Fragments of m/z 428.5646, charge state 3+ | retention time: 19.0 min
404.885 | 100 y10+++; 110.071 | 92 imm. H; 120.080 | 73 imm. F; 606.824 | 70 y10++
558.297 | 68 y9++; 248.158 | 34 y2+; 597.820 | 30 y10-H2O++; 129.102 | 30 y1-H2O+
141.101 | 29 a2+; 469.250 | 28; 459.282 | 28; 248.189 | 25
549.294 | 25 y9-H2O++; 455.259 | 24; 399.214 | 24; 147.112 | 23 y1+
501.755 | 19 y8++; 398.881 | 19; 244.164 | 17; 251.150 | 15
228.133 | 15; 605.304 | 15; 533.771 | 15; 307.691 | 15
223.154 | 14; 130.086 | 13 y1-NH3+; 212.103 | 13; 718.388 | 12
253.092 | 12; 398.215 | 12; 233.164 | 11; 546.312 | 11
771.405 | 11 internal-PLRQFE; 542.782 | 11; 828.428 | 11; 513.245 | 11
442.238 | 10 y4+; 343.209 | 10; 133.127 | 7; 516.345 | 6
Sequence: APLRQFEGHTK [99%]
Mods: none
Error: -4.9 ppm
Explained intensity: 62%
Bonds covered: 6 of 10
Observed mass: 1282.672 Da

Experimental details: organism=Homo sapiens. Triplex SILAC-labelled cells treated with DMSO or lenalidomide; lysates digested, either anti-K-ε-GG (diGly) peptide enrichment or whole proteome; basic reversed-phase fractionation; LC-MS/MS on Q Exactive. Conditions of this sample: extract: whole proteome; method: triplex SILAC (light/medium/heavy), basic reversed-phase fractionation, Q Exactive; silac mix: light lenalidomide 1 uM, medium lenalidomide 10 uM, heavy DMSO; fraction: 22. Proteins were proteolysed with trypsin. Dissociation method: HCD.